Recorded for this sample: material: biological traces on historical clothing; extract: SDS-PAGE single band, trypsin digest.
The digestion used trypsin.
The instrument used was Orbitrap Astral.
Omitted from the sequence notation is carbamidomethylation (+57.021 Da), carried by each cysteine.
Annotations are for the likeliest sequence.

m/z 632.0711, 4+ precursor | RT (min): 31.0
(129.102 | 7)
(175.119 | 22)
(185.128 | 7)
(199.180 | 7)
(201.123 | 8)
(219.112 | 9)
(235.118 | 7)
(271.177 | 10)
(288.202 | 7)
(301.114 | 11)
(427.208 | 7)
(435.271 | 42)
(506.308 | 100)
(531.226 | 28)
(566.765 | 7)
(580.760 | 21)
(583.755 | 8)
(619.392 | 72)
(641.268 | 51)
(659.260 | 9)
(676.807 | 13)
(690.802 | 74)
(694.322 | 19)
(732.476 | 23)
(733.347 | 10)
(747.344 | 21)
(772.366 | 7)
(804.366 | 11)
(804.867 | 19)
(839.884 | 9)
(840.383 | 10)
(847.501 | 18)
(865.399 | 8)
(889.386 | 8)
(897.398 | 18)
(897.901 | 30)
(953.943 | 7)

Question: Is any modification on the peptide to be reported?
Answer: Yes. Modification entry: oxidation on M6.

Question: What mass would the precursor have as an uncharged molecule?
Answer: Mass (neutral) 2524.255 Da, computed as (m/z − 1.00728) × 4.

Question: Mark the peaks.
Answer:
175.119,y1 +R
288.202,y2 +I
435.271,y3 +F
506.308,y4 +A
619.392,y5 +L
732.476,y6 +L
847.501,y7 +D
659.260,b6
583.755,b11^2
641.268,b12^2 +D
690.802,b13^2 +V
747.344,b14^2 +I
804.366,b15^2 +N
839.884,b16^2 +A
897.398,b17^2 +D
953.943,b18^2 +L
271.177,y2-17
185.128,int(LA)
219.112,int(AF)
235.118,int(PH)
301.114,int(NAD)
804.867,b15^2 13C
840.383,b16^2 13C
897.901,b17^2 13C

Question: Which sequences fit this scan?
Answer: GYPHGM[Oxidation]PTTHADVINADLLAFIR (confidence 0.99)

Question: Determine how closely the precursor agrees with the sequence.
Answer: Computed m/z 632.0706, giving +0.8 ppm error.